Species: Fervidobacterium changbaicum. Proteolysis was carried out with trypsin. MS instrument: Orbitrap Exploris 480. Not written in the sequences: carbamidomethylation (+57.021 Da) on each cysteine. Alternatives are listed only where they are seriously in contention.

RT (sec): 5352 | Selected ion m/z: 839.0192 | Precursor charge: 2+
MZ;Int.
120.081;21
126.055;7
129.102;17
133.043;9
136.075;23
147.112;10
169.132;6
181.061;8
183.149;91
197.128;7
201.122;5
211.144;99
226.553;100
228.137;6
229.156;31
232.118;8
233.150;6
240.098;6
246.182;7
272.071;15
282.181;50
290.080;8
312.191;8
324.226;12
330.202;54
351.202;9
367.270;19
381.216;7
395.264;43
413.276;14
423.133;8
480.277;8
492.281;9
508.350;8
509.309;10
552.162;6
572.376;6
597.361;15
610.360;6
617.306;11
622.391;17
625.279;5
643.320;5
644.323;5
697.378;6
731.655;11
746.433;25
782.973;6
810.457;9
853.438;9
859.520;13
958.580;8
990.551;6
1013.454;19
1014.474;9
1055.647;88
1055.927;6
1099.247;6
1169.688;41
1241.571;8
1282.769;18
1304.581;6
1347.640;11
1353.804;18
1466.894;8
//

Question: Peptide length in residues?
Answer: The peptide is 17 residues long.

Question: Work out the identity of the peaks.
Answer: 129.102 (y1-18), 147.112 (y1), 169.132 (int. PV-28), 183.149 (a2), 197.128 (int. PV), 201.122 (int. IS), 211.144 (b2), 229.156 (y2-17), 246.182 (y2), 282.181 (int. PIA), 324.226 (b3), 367.270 (a4), 395.264 (b4), 508.350 (b5), 509.309 (int. PIALN), 572.376 (y6), 622.391 (b6), 746.433 (y8), 859.520 (y9), 958.580 (y10), 1055.647 (y11), 1169.688 (y12), 1282.769 (y13), 1353.804 (y14), 1466.894 (y15)

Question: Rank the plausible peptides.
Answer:
* IPIALNPVISSGGVLVK: 99%